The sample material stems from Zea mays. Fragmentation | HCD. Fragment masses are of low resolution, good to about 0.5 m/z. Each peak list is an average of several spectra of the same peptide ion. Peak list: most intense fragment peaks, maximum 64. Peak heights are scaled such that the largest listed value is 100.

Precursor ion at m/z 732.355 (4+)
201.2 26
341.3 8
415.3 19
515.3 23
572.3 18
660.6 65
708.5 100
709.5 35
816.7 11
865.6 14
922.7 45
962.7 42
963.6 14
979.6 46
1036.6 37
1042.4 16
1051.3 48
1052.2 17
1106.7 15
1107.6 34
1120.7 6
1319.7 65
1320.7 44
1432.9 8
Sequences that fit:
  VDVTGPEQC[+57.0215]PPEGKLPDAGPSSPADHLR: 0.90
Elemental formula: C124H196N36O44S
Intensity explained: 77%
Backbone bonds with an ion: 9 of 27
Residues whose order the peaks leave open: V1-T4, G5-Q8, C9-P10, P11-K14, P16-D17, P20-S22, P23-R28
Fragment annotation: y6 = 708.5; y9 = 979.6; y10 = 1036.6; y11 = 1107.6; y13 = 1319.7; y13^2 = 660.6; y14 = 1432.9; y18^2 = 922.7; y20^2 = 1051.3; b4 = 415.3; y15-H2O^3 or y15-NH3^3 = 515.3; y20-H2O^2 or y20-NH3^2 = 1042.4; y6 13C = 709.5; y13 13C = 1320.7